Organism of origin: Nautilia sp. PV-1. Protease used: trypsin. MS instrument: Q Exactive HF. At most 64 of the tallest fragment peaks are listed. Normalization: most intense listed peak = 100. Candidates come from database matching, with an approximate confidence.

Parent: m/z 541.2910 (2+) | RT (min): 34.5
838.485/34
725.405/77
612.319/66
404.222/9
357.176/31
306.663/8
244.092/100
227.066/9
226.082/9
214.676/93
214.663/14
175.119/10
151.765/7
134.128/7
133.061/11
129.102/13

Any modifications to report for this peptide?
Negative.

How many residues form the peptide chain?
9 residues.

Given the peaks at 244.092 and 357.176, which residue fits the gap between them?
A difference of 113.084 is observed; it matches leucine or isoleucine (L/I), residue mass 113.084.

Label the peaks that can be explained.
y1 175.119, b2-H2O 226.082, b2-NH3 227.066, b2 244.092, y5++ 306.663, b3 357.176, y3 404.222, y5 612.319, y6 725.405, y7 838.485

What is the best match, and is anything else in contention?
{"DQLLAHQTR": 0.99}

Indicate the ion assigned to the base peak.
The signal at m/z 244.092 is annotated b2: the first 2 residues (DQ), charge 1+.

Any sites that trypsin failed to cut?
None present.

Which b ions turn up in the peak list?
b2 and b3.

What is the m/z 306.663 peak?
It is y5++ at m/z 306.663: the last 5 residues (AHQTR), charge 2+.